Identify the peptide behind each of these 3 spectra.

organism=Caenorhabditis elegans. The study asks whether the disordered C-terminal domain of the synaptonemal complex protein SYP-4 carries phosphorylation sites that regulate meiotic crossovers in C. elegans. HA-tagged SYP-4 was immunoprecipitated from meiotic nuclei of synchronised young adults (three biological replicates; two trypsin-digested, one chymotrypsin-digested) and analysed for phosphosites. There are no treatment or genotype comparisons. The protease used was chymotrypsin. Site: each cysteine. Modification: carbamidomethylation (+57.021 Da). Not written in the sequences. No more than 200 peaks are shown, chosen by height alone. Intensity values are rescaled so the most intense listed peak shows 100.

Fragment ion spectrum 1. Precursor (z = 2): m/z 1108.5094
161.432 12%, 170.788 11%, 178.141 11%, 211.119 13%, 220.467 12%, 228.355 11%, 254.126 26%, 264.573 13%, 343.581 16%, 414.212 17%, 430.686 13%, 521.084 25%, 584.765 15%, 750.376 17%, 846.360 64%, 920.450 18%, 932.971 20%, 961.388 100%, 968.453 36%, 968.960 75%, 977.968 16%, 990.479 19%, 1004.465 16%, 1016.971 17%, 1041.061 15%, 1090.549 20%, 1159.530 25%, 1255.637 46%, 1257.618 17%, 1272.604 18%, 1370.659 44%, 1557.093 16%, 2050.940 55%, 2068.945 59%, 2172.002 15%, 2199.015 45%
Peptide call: [Acetyl]-TNRETSDDVVIARSSFDDF
Reliability: good, 90%
Bond coverage: 8 of 18
Protein: Cytokinesis defective protein 7 (cyk-7, P34325)
Neutral mass: 2215.004 Da
Order taken from the database: T1-R3, E4-D7, A12-R13, S14-D17
Fragment assignments:
961.388 b8
968.960 b17 2+ 13C
846.360 b7
2050.940 b18
1255.637 y11
1370.659 y12
968.453 b17 2+
1159.530 b10
1272.604 b11
1016.971 b18-H2O 2+
414.212 b3
750.376 b13 2+

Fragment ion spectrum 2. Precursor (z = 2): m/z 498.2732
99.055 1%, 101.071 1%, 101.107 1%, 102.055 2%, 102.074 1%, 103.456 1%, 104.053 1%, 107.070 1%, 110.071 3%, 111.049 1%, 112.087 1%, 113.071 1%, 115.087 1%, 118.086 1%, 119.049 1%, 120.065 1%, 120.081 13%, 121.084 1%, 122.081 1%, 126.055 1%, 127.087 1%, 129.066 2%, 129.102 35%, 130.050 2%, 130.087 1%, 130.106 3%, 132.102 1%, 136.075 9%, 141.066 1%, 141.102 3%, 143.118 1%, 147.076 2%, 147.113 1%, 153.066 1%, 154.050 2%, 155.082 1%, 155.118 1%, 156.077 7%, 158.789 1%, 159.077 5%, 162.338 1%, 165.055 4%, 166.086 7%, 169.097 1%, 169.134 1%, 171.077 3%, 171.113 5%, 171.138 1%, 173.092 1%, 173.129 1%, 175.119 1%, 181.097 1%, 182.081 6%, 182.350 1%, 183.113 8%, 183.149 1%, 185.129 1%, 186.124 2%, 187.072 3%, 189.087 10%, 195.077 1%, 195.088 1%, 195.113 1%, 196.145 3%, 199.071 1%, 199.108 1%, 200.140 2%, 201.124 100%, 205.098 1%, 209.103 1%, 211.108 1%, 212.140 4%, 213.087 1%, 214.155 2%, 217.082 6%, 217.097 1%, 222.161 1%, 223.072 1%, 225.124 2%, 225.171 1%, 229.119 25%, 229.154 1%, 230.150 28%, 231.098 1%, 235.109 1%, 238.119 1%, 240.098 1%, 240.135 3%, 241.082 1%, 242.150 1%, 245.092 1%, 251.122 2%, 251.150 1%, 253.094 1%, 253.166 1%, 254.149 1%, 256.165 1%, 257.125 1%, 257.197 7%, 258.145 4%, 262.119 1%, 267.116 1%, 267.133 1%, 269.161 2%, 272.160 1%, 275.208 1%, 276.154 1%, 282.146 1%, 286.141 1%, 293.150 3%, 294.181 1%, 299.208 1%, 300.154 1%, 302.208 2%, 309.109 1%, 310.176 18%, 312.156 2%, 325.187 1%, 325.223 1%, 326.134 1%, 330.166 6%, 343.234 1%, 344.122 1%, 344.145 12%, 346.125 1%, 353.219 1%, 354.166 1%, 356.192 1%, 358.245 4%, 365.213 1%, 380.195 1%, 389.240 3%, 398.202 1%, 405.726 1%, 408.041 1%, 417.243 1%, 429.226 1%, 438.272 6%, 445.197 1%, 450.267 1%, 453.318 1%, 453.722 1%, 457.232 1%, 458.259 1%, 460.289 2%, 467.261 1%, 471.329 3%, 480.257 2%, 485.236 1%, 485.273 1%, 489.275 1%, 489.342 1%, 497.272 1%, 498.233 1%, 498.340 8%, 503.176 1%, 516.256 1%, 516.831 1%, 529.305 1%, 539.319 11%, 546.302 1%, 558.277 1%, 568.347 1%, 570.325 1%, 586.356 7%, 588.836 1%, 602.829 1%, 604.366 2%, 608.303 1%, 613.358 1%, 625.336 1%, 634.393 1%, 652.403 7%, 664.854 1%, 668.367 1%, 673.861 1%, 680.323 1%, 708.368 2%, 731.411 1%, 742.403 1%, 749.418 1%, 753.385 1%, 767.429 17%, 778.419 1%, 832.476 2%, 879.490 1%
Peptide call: DLDITKKY
Reliability: firm, 99%
Bond coverage: 6 of 7
Protein: Small ribosomal subunit protein uS2m (mrps-2, O17004)
Neutral mass: 994.532 Da
Order taken from the database: D1-L2
Fragment assignments:
201.124 a2
230.150 TK internal
229.119 b2
310.176 y2
767.429 y6
344.145 b3
539.319 y4
136.075 immonium Y
257.197 KK internal
652.403 y5
438.272 y3
182.081 y1
330.166 DIT internal
212.140 TK-H2O internal
358.245 TKK internal
293.150 y2-NH3
471.329 ITKK internal
312.156 DIT-H2O internal
749.418 y6-H2O
634.393 y5-H2O
211.108 b2-H2O
458.259 DITK internal
457.232 b4
325.223 ITK-H2O internal
558.277 b5
326.134 b3-H2O
668.367 b6-H2O
343.234 ITK internal
101.107 immonium K

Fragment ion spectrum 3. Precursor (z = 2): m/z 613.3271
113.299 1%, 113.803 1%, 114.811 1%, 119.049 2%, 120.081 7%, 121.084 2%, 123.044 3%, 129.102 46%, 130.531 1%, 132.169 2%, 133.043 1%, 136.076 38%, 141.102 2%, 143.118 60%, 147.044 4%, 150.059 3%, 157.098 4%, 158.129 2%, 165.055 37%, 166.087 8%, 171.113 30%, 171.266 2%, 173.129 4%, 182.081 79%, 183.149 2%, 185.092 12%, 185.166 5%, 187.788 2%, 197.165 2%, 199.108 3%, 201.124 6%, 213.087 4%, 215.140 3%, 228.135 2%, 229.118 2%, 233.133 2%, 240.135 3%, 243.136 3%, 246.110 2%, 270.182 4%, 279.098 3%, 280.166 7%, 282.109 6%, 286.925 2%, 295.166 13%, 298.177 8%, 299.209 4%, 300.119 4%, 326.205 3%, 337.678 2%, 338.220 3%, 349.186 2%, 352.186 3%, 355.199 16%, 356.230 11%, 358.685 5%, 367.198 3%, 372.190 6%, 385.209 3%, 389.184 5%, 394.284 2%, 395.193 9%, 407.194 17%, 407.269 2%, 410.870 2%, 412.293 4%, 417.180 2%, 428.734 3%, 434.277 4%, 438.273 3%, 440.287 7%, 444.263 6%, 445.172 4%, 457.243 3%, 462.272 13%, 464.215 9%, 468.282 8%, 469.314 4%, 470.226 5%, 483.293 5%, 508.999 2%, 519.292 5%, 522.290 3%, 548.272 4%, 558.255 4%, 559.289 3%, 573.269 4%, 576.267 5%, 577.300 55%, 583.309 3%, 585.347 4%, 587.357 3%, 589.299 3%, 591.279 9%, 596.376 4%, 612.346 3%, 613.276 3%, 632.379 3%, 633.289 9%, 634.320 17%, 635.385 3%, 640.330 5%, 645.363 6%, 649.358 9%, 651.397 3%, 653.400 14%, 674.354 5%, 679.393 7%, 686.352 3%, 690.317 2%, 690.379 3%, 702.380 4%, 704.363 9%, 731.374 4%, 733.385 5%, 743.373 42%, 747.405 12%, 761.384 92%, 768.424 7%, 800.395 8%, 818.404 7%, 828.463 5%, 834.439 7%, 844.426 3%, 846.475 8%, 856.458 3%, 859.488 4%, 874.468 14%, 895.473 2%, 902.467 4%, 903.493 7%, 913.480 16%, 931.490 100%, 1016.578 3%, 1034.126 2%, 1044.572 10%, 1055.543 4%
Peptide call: GIKYDPSIGIY
Reliability: firm, 99%
Bond coverage: 9 of 10
Protein: Large ribosomal subunit protein uL5B (rpl-11.2, Q19162)
Neutral mass: 1224.640 Da
Order taken from the database: G1-I2
Fragment assignments:
931.490 b9
761.384 b7
182.081 y1
143.118 a2
577.300 b5
743.373 b7-H2O
136.076 immonium Y
171.113 b2
407.194 KYD internal
355.199 PSIG internal
913.480 b9-H2O
874.468 b8
295.166 y2
462.272 b4
185.092 PS internal
1044.572 b10
649.358 y6
846.475 a8
468.282 PSIGI internal
298.177 PSI internal
280.166 PSI-H2O internal
903.493 a9
444.263 b4-H2O
282.109 DPS-H2O internal
372.190 b7-H2O 2+
201.124 SI internal
674.354 b6
733.385 a7
299.209 b3
157.098 PS-CO internal
1055.543 y9
173.129 SI-CO internal
434.277 a4
213.087 DP internal
300.119 DPS internal
856.458 b8-H2O
279.098 YD internal
457.243 b9-H2O 2+
352.186 y3
559.289 b5-H2O
1016.578 a10
428.734 b8-H2O 2+
337.678 b6 2+